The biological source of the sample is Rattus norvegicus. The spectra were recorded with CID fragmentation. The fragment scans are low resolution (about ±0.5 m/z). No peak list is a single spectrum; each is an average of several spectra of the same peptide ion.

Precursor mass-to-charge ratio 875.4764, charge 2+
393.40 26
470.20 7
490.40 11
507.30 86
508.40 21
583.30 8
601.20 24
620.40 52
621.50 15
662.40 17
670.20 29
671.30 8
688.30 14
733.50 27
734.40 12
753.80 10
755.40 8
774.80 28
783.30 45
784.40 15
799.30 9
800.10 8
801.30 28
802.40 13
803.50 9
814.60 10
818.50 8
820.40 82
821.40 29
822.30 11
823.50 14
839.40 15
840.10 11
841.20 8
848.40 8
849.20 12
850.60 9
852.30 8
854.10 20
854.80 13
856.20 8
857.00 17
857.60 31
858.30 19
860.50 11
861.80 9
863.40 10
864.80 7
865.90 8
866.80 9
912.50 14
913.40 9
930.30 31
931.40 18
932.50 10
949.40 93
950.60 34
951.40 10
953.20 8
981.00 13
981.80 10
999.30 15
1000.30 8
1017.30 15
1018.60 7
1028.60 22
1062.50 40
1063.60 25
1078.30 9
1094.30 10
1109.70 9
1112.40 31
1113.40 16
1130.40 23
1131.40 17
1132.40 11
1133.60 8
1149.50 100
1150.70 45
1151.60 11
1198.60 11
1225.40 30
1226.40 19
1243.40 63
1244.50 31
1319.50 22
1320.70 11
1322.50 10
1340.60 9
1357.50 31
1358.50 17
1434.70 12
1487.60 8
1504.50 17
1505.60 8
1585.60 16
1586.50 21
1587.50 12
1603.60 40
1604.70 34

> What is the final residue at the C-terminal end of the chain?
Lysine [K].

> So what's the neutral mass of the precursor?
1748.938 Da, which is the difference m/z − 1.00728 multiplied by 2.

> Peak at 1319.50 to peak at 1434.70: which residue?
It works out to 115.20, which fits aspartate (D) (residue mass 115.03).

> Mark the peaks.
470.20 b(5)-H2O; 507.30 y(4); 508.40 y(4) isotope; 583.30 b(6)-H2O; 601.20 b(6); 620.40 y(5); 621.50 y(5) isotope; 670.20 b(7)-H2O; 671.30 b(7)-H2O isotope; 688.30 b(7); 733.50 y(6); 734.40 y(6) isotope; 783.30 y(14)++ or b(8)-H2O; 801.30 b(8); 802.40 b(8) isotope; 820.40 y(7); 821.40 y(7) isotope; 840.10 y(15)++; 930.30 b(9); 931.40 b(9) isotope; 949.40 y(8); 950.60 y(8) isotope; 999.30 b(10)-H2O; 1000.30 b(10)-H2O isotope; 1017.30 b(10); 1062.50 y(9); 1063.60 y(9) isotope; 1112.40 b(11)-H2O; 1113.40 b(11)-H2O isotope; 1130.40 b(11); 1131.40 b(11) isotope; 1149.50 y(10); 1150.70 y(10) isotope; 1243.40 b(12); 1244.50 b(12) isotope; 1319.50 y(12); 1320.70 y(12) isotope; 1340.60 b(13)-NH3; 1357.50 b(13); 1358.50 b(13) isotope; 1434.70 y(13); 1487.60 b(14)-NH3; 1504.50 b(14); 1505.60 b(14) isotope; 1603.60 b(15); 1604.70 b(15) isotope

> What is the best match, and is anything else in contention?
* ALMDGLSLESLLNFVK [very high, 99%]

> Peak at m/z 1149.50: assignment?
For m/z 1149.50, the assignment is y(10): the last 10 residues (SLESLLNFVK), charge 1+.

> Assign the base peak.
m/z 1149.50 is y(10): the last 10 residues (SLESLLNFVK), charge 1+.

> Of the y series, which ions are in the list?
y4, y5, y6, y7, y8, y9, y10, y12, y13 and y15.

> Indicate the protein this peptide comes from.
Nardilysin (Nrdc, P47245), residues 845 to 860.